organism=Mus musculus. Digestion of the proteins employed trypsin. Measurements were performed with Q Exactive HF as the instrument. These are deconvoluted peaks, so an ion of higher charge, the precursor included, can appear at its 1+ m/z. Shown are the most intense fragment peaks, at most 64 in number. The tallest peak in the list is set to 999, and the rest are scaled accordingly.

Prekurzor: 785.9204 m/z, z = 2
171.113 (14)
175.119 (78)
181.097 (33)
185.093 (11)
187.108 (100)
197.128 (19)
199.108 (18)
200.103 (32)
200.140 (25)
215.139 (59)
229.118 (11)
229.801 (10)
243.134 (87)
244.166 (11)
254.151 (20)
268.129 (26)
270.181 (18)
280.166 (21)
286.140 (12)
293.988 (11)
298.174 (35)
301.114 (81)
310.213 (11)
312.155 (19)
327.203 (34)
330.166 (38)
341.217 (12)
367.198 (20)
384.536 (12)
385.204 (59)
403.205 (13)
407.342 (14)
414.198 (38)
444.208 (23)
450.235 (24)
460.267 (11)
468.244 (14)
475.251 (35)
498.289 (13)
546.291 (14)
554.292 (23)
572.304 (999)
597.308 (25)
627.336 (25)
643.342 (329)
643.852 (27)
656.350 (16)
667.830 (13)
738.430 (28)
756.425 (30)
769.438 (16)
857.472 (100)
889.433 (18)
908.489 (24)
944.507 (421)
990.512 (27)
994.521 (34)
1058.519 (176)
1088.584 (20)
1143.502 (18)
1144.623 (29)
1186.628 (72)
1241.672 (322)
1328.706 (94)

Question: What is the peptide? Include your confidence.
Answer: LESPTVSTLAPPSSGK (very high, 99%)

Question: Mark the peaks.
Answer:
171.113,int PT-CO
181.097,int PT-H2O
185.093,int SP
187.108,y2-NH3
199.108,int PT
215.139,a2
243.134,b2
268.129,int SPT-H2O
280.166,int PTV-H2O
286.140,int SPT
298.174,int PTV
312.155,b3-H2O
330.166,b3
475.251,y5
554.292,y6-H2O
572.304,y6
627.336,b6
643.342,y7
656.350,y14-NH3²⁺
756.425,y8
857.472,y9
944.507,y10
1144.623,y12
1241.672,y13
1328.706,y14

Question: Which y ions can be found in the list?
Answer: y5, y6, y7, y8, y9, y10, y12, y13 and y14.

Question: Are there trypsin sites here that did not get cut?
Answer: Zero.

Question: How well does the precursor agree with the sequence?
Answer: The theoretical value, m/z 785.9198, yields a relative error of +0.8 ppm.

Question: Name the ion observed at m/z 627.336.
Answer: What appears at m/z 627.336 is b6, namely the first 6 residues (LESPTV), charge 1+.